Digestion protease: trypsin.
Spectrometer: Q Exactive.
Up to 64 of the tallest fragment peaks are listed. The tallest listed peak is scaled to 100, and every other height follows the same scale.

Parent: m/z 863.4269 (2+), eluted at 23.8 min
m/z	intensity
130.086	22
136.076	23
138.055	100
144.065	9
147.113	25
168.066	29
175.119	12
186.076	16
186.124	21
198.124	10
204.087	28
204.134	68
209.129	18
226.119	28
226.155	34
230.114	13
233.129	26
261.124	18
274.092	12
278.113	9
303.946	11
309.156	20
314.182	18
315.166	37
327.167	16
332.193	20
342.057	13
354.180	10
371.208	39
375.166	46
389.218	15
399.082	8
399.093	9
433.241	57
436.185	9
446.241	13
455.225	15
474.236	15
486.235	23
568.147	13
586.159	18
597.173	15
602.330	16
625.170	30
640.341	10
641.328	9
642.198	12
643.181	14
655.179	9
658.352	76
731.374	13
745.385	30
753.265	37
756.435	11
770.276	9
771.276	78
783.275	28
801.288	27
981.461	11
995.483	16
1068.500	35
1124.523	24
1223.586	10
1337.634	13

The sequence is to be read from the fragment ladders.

A neutral mass of 1724.839 Da follows from the precursor at m/z 863.4269 with charge 2+.

y-ion ladder, read starting at the C-terminus, from H2O plus a proton (19.018):
y1 147.113: +128.095 = K
y2 204.134: +57.021 = G
y3 332.193: +128.059 = Q
y4 433.241: +101.048 = T
y6 658.352: +225.111 = a gap (could be P + Q, in either order)
y7 745.385: +87.033 = S
y9 995.483: +250.098 = a gap (could be S + Y, in either order)
y10 1124.523: +129.040 = E
y11 1223.586: +99.063 = V
y12 1337.634: +114.048 = N
What is left from the last y ion to MH+: 388.21 = a stretch that the mass alone does not identify

b-ion series, N-terminus onward, starting at 1.007 (a proton):
b2 226.155: +225.148 = a gap (could be K + P, in either order)
b3 389.218: +163.063 = Y
b5 602.330: +213.112 = a gap (could be G + R, or N + V, in either order)
b6 731.374: +129.044 = E
b8 981.461: +250.087 = a gap (could be S + Y, in either order)
b9 1068.500: +87.039 = S

The steps fix (225.148 Da)YNVE(250.087 Da)S(225.111 Da)TQGK, where a mass stands for residues that they leave open.

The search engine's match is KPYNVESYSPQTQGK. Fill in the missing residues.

Gap 225.148 -> KP (225.148)
Gap 250.087 -> SY (250.095)
Gap 225.111 -> PQ (225.111)
Whole peptide: calculated 1724.837 Da, measured 1724.839.

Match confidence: very strong, 99%
Assigned peaks: y1 147.113, y2 204.134, y3 332.193, y4 433.241, y6 658.352, y7 745.385, y9 995.483, y10 1124.523, y11 1223.586, y12 1337.634, b2 226.155, b3 389.218, b5 602.330, b6 731.374, b8 981.461, b9 1068.500, y1-NH3 130.086, y2-H2O 186.124, y3-H2O 314.182, y3-NH3 315.166, y6-H2O 640.341, y6-NH3 641.328, b2-NH3 209.129, b3-H2O 371.208, b4-NH3 486.235, internal-PQ-CO 198.124, internal-PQ 226.119, internal-QT 230.114, internal-PY-CO 233.129, internal-PY 261.124, internal-YN 278.113, internal-PQT-H2O 309.156, internal-PQT 327.167, internal-PYN 375.166, internal-PQTQ 455.225, internal-PYNV 474.236, imm(Y) 136.076